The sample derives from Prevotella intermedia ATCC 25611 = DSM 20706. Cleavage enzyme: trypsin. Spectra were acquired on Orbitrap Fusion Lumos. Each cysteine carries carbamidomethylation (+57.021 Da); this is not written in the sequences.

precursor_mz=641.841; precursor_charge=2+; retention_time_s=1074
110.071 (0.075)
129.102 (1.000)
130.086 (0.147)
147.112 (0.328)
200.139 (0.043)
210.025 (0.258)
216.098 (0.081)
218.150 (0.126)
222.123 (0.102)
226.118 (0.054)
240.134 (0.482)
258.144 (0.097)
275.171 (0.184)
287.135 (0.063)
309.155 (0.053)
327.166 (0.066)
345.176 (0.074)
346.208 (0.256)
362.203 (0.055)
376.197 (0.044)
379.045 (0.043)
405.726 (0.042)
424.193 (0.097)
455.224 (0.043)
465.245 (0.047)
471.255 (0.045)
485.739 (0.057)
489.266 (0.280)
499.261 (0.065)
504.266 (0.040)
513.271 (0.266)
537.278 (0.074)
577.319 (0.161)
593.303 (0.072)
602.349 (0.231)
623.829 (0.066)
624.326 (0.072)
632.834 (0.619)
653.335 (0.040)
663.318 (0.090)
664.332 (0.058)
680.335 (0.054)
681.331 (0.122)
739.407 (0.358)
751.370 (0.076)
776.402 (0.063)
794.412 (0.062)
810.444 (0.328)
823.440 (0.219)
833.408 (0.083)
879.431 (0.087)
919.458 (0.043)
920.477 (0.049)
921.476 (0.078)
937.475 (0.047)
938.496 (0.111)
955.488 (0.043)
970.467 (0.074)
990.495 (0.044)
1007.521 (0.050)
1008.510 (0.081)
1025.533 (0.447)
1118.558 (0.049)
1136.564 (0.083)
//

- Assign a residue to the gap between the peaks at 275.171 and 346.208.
  The step is 71.037; alanine (A) has residue mass 71.037 and matches it.

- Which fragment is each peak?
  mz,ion
129.102,y1-H2O
632.834,p-H2O^2
240.134,b2-H2O
1025.533,y10
739.407,y7
810.444,y8
147.112,y1
489.266,y5
513.271,y10^2
346.208,y4
602.349,y6
275.171,y3
577.319,y11^2
130.086,y1-NH3
218.150,y2
681.331,b6
938.496,y9
258.144,b2
424.193,int(SQAH)
663.318,b6-H2O
1136.564,b11
216.098,int(SQ)
1008.510,b9
921.476,y9-NH3
110.071,imm H
345.176,b3
327.166,b3-H2O
287.135,int(SQA)
776.402,b7-H2O
794.412,b7
1007.521,y10-H2O
1118.558,b11-H2O
937.475,b8
465.245,int(AHIE[Methyl])
471.255,y5-H2O
990.495,b9-H2O
919.458,b8-H2O
455.224,b4-H2O
200.139,y2-H2O
405.726,y8^2
504.266,y10-H2O^2
653.335,a6

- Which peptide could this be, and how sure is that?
  EKSQAHIE[Methyl]AGAK
Confidence in the match: 90%
Runners-up: -